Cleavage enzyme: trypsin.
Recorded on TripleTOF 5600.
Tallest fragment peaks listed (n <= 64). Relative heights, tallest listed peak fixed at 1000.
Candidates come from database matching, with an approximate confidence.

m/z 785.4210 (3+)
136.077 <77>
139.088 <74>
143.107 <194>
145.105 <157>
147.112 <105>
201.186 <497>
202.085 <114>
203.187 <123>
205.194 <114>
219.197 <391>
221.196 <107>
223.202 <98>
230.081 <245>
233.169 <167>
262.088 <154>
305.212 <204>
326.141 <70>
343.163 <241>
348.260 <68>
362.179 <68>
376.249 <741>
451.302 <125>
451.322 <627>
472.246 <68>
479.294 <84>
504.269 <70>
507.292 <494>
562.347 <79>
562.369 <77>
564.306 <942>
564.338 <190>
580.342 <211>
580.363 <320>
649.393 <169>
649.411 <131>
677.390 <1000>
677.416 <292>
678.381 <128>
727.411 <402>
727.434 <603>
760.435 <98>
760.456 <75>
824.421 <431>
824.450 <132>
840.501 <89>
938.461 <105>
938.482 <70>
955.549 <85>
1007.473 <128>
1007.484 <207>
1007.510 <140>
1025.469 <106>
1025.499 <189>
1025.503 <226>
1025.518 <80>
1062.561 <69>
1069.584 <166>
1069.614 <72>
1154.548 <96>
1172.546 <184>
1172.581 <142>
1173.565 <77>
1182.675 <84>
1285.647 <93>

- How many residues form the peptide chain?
  15 residues.

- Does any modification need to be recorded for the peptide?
  Yes, it carries an iTRAQ 8-plex tag on the N-terminus, oxidation on M5 and an iTRAQ 8-plex tag on K15.

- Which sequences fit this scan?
  [iTRAQ8plex]-AMGIM[Oxidation]NSFINDIFEK[iTRAQ8plex] 0.99

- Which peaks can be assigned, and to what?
  677.390 -> b4+; 564.306 -> b3+; 376.249 -> b1+; 451.322 -> y1+; 727.434 -> y3+; 507.292 -> b2+; 824.421 -> b5+; 580.363 -> y2+; 343.163 -> internal IND; 1025.503 -> b7+; 1007.484 -> b7-H2O+; 305.212 -> intact tag; 1069.584 -> y6+; 262.088 -> internal M[Oxidation]N; 1172.581 -> b8+; 760.435 -> b5-CH4SO+; 1154.548 -> b8-H2O+; 1285.647 -> b9+; 840.501 -> y4+; 955.549 -> y5+; 479.294 -> a2+; 1182.675 -> y7+; 562.347 -> y2-H2O+; 938.482 -> b6+; 348.260 -> a1+